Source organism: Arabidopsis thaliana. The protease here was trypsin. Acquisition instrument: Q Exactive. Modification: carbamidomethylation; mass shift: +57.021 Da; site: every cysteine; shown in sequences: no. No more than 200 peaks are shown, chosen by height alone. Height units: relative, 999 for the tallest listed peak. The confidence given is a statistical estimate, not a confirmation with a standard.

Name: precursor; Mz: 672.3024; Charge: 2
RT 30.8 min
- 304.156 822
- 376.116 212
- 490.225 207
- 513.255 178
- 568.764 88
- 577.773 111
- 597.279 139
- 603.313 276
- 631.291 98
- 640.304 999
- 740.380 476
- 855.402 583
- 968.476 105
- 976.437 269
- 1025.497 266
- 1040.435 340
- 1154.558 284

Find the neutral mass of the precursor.
Result 1342.590 Da; calc: (m/z − 1.00728) × 2.

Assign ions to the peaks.
304.156 y(2) +ER
490.225 y(4) +AD
603.313 y(5) +L
740.380 y(6) +H
855.402 y(7) +D
968.476 y(8) +I
1025.497 y(9) +G
513.255 y(9)++
1154.558 y(10) +E
577.773 y(10)++
376.116 b(3) +(+42.01)-M(+15.99)EG
1040.435 b(9)
568.764 y(10)-H2O++
976.437 b(9)-CH4SO

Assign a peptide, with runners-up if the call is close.
1. (+42.01)-M(+15.99)EGIDHLADER, very strong

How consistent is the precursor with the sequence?
The calculated m/z equals 672.2984; accordingly, the error equals +5.9 ppm.

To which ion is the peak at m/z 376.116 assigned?
mz=376.116; ion=b(3); description=the first 3 residues (MEG), charge 1+

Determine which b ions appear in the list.
b3 and b9.